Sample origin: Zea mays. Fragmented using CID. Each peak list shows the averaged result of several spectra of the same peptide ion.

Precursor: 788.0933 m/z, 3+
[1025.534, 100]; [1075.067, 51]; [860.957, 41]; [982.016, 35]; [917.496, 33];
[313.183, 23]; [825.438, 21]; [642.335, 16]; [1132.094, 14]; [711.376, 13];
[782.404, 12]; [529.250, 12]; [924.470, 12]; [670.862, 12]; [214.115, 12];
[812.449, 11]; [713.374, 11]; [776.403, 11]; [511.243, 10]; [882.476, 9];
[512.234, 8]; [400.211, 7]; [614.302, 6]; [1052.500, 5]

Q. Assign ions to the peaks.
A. 1025.534 -> y17++ | 1075.067 -> y18++ | 860.957 -> y14++ | 982.016 -> y16++ | 917.496 -> y15++ | 313.183 -> b3 | 825.438 -> y13++ | 642.335 -> b6 | 1132.094 -> y19++ | 711.376 -> y11++ | 782.404 -> parent-NH3+++ | 529.250 -> b5 | 924.470 -> y7 | 214.115 -> b2 | 812.449 -> b8 | 713.374 -> b7 | 511.243 -> b5-H2O | 512.234 -> b5-NH3 | 400.211 -> b4 | 1052.500 -> b10-H2O

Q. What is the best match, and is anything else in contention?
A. VNVSELAVEELRVPEYLQFK, 99%

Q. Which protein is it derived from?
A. Sucrose synthase 2 (SUS1, P49036), residues 105 to 124.

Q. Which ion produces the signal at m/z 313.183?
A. That peak, m/z 313.183, is b3: the first 3 residues (VNV), charge 1+.

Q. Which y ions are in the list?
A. y7, y11, y13, y14, y15, y16, y17, y18 and y19.